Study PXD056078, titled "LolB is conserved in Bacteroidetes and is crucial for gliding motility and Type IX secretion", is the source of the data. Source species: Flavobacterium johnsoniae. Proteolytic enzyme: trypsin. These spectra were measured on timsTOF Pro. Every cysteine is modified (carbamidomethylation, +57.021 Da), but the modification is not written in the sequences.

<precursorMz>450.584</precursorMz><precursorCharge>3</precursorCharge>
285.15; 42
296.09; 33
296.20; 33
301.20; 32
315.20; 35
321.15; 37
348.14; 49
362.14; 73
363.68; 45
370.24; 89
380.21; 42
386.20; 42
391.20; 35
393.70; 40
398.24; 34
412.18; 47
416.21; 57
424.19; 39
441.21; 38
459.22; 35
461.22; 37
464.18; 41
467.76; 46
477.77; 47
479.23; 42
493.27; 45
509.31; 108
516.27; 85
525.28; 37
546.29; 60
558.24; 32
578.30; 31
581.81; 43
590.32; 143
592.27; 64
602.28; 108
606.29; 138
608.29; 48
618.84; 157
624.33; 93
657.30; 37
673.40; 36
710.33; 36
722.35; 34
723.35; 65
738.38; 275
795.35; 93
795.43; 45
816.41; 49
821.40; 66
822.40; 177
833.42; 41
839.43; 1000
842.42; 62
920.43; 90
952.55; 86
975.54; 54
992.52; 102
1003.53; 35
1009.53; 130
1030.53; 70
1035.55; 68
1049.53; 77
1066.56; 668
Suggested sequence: LGLGGITNDKFSK
Certainty: 99%
Molecular formula: C60H100N16O19
Calculated mass: 1348.7351 Da
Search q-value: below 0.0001
Order not shown by the fragments: K10-K13
Assignments:
398.24 → b5
459.22 → int(TNDK)
467.76 → y8-H2O²⁺
509.31 → y4
581.81 → y11-NH3²⁺
590.32 → y11²⁺
618.84 → y12²⁺
624.33 → y5
738.38 → y6
822.40 → y7-NH3
839.43 → y7
992.52 → y9-NH3
1009.53 → y9
1049.53 → y10-NH3
1066.56 → y10